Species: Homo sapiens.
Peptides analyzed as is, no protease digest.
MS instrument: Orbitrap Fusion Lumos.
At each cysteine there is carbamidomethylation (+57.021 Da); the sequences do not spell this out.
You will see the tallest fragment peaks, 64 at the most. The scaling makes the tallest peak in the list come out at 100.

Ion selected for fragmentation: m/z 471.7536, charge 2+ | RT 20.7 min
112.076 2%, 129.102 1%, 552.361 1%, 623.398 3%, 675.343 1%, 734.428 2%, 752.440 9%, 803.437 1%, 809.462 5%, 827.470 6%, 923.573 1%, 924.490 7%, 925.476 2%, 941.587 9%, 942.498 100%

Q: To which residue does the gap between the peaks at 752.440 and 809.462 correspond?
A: The gap equals 57.022 and corresponds to glycine (G), which has a residue mass of 57.021.

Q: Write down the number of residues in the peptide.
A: Residues: 8.

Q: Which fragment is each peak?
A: {"y6": 675.343, "y7": 803.437, "b4": 552.361, "b5": 623.398, "b6": 752.440, "b7": 809.462, "b6-H2O": 734.428, "a1": 112.076, "precursor": 942.498}

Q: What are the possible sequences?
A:
1. (ac)-PKRKAEGD - 99%

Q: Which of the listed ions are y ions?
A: y6 and y7.

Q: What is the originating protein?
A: Non-histone chromosomal protein HMG-17 (HMGN2, P05204), residues 2 to 9.

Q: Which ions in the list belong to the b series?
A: b4, b5, b6 and b7.